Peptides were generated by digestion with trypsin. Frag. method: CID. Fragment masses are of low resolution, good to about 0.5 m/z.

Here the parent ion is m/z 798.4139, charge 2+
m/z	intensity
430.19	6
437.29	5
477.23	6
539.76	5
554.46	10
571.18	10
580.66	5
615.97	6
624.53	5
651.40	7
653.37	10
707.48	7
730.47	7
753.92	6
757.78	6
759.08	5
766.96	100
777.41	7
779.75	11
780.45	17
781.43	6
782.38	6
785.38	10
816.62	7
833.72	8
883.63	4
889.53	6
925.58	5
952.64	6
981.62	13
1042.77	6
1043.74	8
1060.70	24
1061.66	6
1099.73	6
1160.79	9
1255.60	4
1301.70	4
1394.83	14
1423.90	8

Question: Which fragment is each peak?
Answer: 554.46 y4, 653.37 y5 +V, 889.53 y7 +HV, 1060.70 y9 +GN, 580.66 y10++ +V, 615.97 y11++ +A, 1301.70 y12 +A, 651.40 y12++, 437.29 b4, 707.48 b7 +VGN, 1043.74 y9-NH3, 925.58 b9-H2O, 1061.66 y9 13C

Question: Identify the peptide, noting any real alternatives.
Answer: M[+15.9949]FAAVGNHVVELHR (strong, 90%)

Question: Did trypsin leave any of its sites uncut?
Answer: No missed sites.